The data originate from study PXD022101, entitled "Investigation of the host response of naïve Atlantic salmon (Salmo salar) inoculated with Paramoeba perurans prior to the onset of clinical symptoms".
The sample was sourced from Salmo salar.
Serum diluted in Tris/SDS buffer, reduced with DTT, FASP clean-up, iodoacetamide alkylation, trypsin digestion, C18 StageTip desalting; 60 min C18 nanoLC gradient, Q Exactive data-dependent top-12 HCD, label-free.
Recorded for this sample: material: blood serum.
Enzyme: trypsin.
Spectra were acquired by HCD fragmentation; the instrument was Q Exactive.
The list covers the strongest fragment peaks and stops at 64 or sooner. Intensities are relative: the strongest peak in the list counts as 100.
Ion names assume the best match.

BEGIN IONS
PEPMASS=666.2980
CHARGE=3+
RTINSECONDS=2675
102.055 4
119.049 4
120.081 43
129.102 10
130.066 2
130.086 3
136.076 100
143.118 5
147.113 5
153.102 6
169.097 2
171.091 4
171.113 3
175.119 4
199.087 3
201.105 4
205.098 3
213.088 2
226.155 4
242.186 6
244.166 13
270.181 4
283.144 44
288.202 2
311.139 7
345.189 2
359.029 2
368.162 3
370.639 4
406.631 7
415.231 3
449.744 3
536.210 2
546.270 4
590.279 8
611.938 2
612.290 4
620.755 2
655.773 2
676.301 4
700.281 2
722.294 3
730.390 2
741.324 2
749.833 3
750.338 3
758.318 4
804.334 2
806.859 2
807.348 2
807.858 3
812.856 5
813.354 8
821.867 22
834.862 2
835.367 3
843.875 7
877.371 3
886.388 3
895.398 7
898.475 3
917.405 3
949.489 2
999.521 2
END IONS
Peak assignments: {"y1+ +K": 147.113, "y2+ +P": 244.166, "y4+ +GN": 415.231, "y5+ +M": 546.270, "y7+ +AI": 730.390, "y9+ +PA": 898.475, "y9++": 449.744, "y10+ +T": 999.521, "y17++": 843.875, "y18++ +F": 917.405, "b2+ +YF": 311.139, "b3+ +G": 368.162, "y1-H2O+": 129.102, "y1-NH3+": 130.086, "y2-H2O+": 226.155, "y3-NH3++": 171.091, "y16-NH3++": 806.859, "y17-H2O++": 834.862, "y17-NH3++": 835.367, "a2+": 283.144, "int. PA": 169.097, "int. FG": 205.098, "imm F": 120.081, "imm Y": 136.076}
Suggested sequence: YFGSFGDVSTPAAIMGNPK and a calcium ion in place of two protons (+37.947 Da), position not fixed by the fragments [high, 90%]
Neutral mass: 1995.872 Da